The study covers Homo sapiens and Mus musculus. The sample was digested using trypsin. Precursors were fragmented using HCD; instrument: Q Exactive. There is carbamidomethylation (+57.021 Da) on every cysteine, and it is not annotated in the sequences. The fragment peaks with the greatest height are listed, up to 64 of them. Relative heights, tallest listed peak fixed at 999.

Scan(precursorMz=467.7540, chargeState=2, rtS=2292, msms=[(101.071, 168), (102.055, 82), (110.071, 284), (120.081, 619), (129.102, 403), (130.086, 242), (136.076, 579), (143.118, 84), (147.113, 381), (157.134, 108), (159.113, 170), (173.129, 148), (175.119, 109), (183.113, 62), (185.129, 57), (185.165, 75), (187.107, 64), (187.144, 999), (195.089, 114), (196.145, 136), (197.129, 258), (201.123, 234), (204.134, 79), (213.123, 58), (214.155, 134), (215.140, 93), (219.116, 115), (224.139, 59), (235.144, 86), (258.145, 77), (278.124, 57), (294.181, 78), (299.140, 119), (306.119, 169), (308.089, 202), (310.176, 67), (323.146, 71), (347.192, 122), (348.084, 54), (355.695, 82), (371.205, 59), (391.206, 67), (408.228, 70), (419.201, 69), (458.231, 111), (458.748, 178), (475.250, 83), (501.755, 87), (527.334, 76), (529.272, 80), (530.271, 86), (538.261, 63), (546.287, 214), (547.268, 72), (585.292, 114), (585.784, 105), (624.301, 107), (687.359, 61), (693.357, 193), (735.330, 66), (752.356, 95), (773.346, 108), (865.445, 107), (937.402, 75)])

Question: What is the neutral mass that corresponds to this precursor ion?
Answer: Take the m/z, subtract 1.00728, multiply what remains by 2, and you get 933.493 Da.

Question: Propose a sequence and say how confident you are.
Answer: QLFAQAEK
Certainty: 0.99
Could also be: none close

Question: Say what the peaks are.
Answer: immonium F = 120.081, y1-H2O+ = 129.102, y1+ = 147.113, y1-NH3+ = 130.086, y5+ = 546.287, y6+ = 693.357, precursor-H2O++ = 458.748, a1+ = 101.071, a2+ = 214.155, y3+ = 347.192, y4+ = 475.250, immonium E = 102.055, y2-H2O+ = 258.145, b3-H2O+ = 371.205, b2-H2O+ = 224.139